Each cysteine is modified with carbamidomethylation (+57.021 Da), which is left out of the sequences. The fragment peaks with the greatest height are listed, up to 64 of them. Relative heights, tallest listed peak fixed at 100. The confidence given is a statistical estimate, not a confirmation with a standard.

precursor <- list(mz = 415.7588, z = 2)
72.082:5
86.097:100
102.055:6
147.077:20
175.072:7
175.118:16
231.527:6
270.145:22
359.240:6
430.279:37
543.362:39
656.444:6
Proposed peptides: {"SSLLAALR": "confident"}
Mods: none
Monoisotopic mass: 829.5022 Da
Error: +1.1 ppm
Share of listed intensity explained: 94%
Cleavages seen: 5 of 7
Order not shown by the fragments: A6-L7
Fragment annotation: {"immonium L/I": 86.10, "a2": 147.08, "b2": 175.07, "y1": 175.12, "b3-H2O": 270.15, "y3": 359.24, "y4": 430.28, "y5": 543.36, "y6": 656.44}

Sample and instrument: Species: Microbacterium sp. Experimental condition: strain: HG3. enzyme=trypsin. Data were collected on Q Exactive HF.